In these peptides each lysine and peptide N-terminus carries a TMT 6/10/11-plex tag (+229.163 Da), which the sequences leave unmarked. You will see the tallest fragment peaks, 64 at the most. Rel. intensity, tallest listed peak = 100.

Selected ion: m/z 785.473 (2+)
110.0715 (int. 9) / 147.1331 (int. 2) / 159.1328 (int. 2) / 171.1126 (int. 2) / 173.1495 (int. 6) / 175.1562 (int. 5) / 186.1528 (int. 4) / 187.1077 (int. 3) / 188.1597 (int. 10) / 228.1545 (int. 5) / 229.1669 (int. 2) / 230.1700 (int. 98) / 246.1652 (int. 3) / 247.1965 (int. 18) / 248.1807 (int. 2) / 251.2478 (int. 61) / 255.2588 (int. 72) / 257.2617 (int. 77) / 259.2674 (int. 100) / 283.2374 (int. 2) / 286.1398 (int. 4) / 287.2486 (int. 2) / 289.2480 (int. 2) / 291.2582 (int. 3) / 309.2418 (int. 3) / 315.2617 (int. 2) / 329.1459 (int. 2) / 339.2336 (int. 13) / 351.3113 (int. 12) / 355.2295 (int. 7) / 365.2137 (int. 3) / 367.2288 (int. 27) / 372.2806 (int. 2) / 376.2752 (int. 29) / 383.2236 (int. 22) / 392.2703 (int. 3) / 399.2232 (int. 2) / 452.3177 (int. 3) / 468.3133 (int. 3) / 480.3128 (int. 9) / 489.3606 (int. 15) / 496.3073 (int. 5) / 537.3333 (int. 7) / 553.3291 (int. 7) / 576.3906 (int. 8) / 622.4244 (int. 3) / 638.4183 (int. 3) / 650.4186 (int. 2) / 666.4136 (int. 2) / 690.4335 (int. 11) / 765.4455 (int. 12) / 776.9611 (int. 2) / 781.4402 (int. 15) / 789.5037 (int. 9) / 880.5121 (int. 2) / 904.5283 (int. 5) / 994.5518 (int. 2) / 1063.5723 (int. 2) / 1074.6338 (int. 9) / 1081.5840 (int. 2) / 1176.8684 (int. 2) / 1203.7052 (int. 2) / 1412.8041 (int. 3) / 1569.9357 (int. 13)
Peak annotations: 376.2752 is y1 +K; 489.3606 is y2 +I; 576.3906 is y3 +S; 690.4335 is y4 +N; 789.5037 is y5 +V; 904.5283 is y6 +D; 1074.6338 is y8 +GI; 383.2236 is b1 +H(ox); 496.3073 is b2 +I; 553.3291 is b3 +G; 666.4136 is b4 +I; 781.4402 is b5 +D; 880.5121 is b6 +V; 994.5518 is b7 +N; 1081.5840 is b8 +S; 1063.5723 is b8-H2O; 355.2295 is a1; 468.3133 is a2; 638.4183 is a4; 776.9611 is precursor-NH3²⁺; 1569.9357 is precursor; 286.1398 is internal-GID; 329.1459 is internal-DVN; 399.2232 is internal-IGID; 110.0715 is imm(H); 230.1700 is intact tag
Peptide: H(ox)IGIDVNSIK (moderate, 70%)
Measured neutral mass: 1568.931 Da

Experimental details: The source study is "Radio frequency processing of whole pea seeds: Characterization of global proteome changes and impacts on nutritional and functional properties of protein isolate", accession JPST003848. Organism of origin: Lathyrus oleraceus subsp. oleraceus. Sample conditions: material: seed protein isolate. Proteolytic enzyme: trypsin. MS instrument: Q Exactive.